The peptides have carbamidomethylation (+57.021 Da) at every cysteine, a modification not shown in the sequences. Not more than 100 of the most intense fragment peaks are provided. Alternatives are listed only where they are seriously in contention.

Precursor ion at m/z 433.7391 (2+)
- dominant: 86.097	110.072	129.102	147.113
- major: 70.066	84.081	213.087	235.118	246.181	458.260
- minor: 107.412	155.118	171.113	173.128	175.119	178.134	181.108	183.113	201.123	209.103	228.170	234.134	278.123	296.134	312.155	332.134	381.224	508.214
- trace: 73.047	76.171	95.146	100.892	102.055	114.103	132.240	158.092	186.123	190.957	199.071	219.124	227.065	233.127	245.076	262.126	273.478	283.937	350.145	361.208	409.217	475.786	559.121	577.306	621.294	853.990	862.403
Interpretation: LSAHPDVK
Estimated probability: 98%
Close rivals: -
Calculated mass: 865.4658 Da
Error: -2.4 ppm
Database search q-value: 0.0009
Source protein: Aldehyde dehydrogenase 5, mitochondrial (ALD5, P40047)
Protein positions: 253-260
Organism: Saccharomyces cerevisiae
Fragment matches: P immonium at 70.066, K-NH3 immonium at 84.081, L/I immonium at 86.097, H immonium at 110.072, y1-H2O at 129.102, y1 at 147.113, a2 at 173.128, AH-CO internal at 181.108, b2-H2O at 183.113, b2 at 201.123, AH internal at 209.103, PD internal at 213.087, y2-H2O at 228.170, HP internal at 235.118, y2 at 246.181, SAH-H2O internal at 278.123, SAH internal at 296.134, PDV internal at 312.155, HPD internal at 350.145, y3 at 361.208, a4 at 381.224, b4 at 409.217, y4 at 458.260, y5-H2O at 577.306, b6 at 621.294

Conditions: Species of origin: Saccharomyces cerevisiae. Conditions of this sample: medium: YPD. For digestion, trypsin was used. Data acquired on Q Exactive HF.